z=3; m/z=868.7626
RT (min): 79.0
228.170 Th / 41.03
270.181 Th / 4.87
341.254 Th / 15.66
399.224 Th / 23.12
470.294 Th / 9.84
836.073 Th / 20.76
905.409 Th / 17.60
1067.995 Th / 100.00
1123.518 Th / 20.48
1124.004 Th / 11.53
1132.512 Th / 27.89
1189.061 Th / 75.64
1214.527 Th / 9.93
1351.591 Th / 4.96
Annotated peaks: y11 at 1214.527; y12 +H at 1351.591; y16²⁺ at 905.409; y19²⁺ +PVE at 1067.995; y20²⁺ +E at 1132.512; y21²⁺ +I at 1189.061; b2 +VK at 228.170; b3 +I at 341.254; b4 +E at 470.294; y20-H2O²⁺ at 1123.518; y20-NH3²⁺ at 1124.004
Suggested sequence: VKIEPVEHHLAHASSAYHC[Carbamidomethyl]SGFK
Posterior probability: 0.90
Monoisotopic mass: 2603.2703 Da; Error: -1.7 ppm; Explained intensity: 87%; Cleavages seen: 6 of 22; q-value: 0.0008; Protein: Carbamoyltransferase (PP_4944, Q88D83); Location: 127-149; Protein's organism: Pseudomonas putida; Precursor neutral mass: 2603.266 Da; Residues whose order the peaks leave open: V1-K2, P5-E7, H8-A11, A13-K23

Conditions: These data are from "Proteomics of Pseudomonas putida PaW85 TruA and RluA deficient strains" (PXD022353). organism=Pseudomonas putida KT2440. Sample conditions: strain: PaW85 (KT2440 isogenic); material: whole cells; genotype: rluA deletion; medium: M9 glucose + casamino acids; time: mid-log phase. Proteins were cut into peptides with trypsin. MS used: LTQ Orbitrap XL.